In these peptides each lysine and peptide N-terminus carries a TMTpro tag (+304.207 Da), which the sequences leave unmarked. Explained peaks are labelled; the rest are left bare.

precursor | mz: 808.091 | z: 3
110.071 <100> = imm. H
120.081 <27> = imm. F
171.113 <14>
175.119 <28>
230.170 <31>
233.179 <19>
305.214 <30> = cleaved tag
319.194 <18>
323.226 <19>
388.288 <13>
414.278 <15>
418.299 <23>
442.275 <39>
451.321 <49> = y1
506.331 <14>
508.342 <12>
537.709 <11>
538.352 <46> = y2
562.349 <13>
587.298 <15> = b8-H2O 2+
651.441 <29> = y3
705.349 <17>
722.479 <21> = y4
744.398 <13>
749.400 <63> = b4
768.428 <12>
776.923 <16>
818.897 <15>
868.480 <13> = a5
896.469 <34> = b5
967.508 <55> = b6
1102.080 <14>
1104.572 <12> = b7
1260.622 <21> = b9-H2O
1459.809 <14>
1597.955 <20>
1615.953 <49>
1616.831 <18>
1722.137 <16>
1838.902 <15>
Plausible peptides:
1) SIEDFAHSSFQM(+15.99)ALSK (0.98)
PTMs: oxidation on M12 | Explained intensity: 51% | Cleavages seen: 8 of 15 | Neutral mass: 2421.251 Da

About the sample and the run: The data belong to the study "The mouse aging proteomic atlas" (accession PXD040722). The material is from Mus musculus. The sample: strain: C57BL/6J; genotype: wild type; mixed in run: ages 6, 15, 24 and 30 months. The protein sample was treated with trypsin for digestion. The data come from Orbitrap Fusion Lumos.